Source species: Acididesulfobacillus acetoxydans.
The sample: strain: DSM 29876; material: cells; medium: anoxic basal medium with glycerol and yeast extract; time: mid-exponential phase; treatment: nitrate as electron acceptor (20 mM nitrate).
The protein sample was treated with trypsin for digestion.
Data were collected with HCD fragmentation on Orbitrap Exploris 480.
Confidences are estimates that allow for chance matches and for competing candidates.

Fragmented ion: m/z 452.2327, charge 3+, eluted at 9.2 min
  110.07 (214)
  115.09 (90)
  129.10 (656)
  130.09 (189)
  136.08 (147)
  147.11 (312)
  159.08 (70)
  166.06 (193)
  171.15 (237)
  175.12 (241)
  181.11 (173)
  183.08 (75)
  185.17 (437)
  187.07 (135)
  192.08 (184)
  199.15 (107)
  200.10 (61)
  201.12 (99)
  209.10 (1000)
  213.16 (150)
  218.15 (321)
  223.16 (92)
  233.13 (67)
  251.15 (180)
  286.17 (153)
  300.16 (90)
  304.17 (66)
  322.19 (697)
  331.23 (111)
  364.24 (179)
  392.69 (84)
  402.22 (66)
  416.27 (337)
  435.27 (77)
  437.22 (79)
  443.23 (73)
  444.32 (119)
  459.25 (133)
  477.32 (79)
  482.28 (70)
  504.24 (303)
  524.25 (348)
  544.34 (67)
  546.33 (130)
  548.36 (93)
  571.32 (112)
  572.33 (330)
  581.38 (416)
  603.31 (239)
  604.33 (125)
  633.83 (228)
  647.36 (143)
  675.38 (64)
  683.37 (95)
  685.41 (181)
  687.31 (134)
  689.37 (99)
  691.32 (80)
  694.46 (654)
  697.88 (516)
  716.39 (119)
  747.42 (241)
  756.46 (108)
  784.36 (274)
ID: AQKKDPYSDFR
P(correct): 99%
PTMs: none; Molecular formula: C60H91N17O19; Theoretical neutral mass: 1353.6677 Da; Precursor error: +6.3 ppm; Intensity explained: 19%; Cleavages seen: 7 of 10; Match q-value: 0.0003; Source protein: Cro/C1-type HTH domain protein (DEACI_0087, A0A8S0Y1G7); Residues: 78-88; Species: Acididesulfobacillus acetoxydans; Precursor neutral mass: 1353.676 Da
What each peak is: {"y1": 175.12, "y2": 322.19, "y3": 437.22, "y4": 524.25, "y5": 687.31, "y6": 784.36, "y6^2": 392.69, "b2": 200.10, "b5": 571.32, "b5^2": 286.17, "b2-NH3": 183.08, "immonium Y": 136.08}
Likely also present: AHIHLLAK/2 at m/z 451.79, with y1 147.11, b2 209.10, y2 218.15, y3 331.23, y4 444.32, b4 459.25, b5 572.33, y5 581.38, b6 685.41, y6 694.46, b7 756.46